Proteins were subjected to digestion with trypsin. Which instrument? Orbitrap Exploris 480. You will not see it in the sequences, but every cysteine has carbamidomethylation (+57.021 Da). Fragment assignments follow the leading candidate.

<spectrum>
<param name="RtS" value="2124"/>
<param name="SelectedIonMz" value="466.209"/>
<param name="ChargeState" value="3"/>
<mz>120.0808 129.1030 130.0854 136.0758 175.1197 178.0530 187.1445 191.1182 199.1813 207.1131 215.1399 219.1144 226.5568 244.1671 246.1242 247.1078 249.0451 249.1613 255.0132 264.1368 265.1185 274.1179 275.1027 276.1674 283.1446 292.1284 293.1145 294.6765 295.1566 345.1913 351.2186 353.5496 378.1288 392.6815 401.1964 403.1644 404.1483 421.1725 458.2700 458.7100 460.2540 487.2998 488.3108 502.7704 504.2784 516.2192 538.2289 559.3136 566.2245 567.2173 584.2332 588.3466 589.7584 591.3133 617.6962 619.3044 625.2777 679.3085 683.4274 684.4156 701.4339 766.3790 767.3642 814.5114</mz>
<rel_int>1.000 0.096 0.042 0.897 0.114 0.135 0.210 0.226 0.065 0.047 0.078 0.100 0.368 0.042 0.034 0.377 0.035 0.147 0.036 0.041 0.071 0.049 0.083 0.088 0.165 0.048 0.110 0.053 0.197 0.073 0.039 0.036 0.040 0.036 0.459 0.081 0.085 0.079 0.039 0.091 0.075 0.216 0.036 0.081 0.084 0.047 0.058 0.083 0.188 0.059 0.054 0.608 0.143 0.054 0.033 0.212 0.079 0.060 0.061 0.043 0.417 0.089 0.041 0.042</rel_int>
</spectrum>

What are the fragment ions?
y1 +R at 175.1197; y4(2+) +ERE at 295.1566; y6(2+) +PD at 401.1964; y7(2+) +D at 458.7100; y8(2+) +D at 516.2192; y9(2+) +F at 589.7584; y10(2+) +A at 625.2777; b2 +FA at 219.1144; y6-NH3(2+) at 392.6815; b9-H2O(2+) at 538.2289; a2 at 191.1182; int(FDD) at 378.1288; imm. F at 120.0808

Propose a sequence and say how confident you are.
FAFDDPDERER (confidence 0.99)